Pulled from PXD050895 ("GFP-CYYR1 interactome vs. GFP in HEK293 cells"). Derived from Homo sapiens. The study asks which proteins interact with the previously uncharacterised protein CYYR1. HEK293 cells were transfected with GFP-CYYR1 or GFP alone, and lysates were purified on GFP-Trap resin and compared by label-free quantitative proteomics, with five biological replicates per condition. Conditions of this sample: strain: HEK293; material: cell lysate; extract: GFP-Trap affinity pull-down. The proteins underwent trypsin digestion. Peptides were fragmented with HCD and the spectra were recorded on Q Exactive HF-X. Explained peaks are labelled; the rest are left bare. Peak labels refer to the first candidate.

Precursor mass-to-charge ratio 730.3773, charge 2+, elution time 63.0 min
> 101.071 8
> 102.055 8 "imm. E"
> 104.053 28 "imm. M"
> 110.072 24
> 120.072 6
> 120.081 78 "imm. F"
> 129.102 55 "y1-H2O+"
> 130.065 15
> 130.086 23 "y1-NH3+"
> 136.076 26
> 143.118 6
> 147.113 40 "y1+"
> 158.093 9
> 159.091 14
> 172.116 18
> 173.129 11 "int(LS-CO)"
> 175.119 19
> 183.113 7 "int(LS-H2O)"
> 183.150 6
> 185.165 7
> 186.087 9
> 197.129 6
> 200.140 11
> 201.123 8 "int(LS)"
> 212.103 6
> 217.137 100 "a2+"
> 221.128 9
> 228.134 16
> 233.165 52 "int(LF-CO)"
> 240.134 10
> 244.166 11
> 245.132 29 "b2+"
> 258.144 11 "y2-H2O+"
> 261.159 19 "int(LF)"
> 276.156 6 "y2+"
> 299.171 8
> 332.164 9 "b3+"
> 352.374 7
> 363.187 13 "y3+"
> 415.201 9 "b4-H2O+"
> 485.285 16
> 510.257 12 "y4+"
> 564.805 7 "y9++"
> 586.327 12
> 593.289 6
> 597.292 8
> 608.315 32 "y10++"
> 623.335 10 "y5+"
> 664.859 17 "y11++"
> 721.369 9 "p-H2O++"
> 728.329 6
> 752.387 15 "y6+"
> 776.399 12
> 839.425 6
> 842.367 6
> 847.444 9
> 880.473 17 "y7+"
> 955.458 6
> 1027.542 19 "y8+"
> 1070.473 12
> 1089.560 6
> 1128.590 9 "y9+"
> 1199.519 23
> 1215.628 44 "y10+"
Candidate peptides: {"MLSTFKELFSEK": "99%"}
PTMs: none
Chemical formula: C67H106N14O20S
Share of listed intensity explained: 65%
Backbone bonds with an ion: 11 of 11
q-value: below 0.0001
Precursor neutral mass: 1458.740 Da
Residues the ladder does not order: none